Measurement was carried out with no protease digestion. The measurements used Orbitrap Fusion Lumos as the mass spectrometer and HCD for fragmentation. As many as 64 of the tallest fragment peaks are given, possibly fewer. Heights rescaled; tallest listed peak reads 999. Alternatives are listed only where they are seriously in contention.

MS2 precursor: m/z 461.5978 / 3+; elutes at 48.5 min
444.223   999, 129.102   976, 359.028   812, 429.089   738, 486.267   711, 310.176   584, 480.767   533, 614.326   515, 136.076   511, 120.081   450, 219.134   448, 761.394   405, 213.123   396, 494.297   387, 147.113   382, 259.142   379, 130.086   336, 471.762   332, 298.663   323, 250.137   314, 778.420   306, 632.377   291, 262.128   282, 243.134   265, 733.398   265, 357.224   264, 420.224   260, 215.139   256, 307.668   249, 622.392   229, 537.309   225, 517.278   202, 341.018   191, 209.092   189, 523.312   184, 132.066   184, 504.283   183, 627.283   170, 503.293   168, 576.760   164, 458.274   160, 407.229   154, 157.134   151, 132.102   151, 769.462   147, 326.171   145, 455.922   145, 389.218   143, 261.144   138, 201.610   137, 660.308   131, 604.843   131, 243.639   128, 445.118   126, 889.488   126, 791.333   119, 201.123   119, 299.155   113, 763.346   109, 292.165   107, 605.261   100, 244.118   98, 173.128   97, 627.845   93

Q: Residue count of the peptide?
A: Its length is 11 residues.

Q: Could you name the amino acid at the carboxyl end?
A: K (lysine).

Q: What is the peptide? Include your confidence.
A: RSLEQFKAIYK [99%]

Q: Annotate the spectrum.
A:
mz,ion
147.113,y1+
310.176,y2+
494.297,y4+
622.392,y5+
769.462,y6+
357.224,b3+
486.267,b4+
243.639,b4++
614.326,b5+
307.668,b5++
761.394,b6+
889.488,b7+
480.767,b8++
537.309,b9++
129.102,y1-H2O+
130.086,y1-NH3+
292.165,y2-H2O+
604.843,y10-H2O++
298.663,b5-H2O++
299.155,b5-NH3++
471.762,b8-H2O++
458.274,a4+
733.398,a6+
455.922,precursor-NH3+++
120.081,Imm-F
136.076,Imm-Y

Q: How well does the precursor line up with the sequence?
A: Theoretical m/z = 461.5979, thus error = -0.2 ppm.

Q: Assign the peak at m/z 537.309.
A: Peak at m/z 537.309, assigned b9++: the first 9 residues (RSLEQFKAI), charge 2+.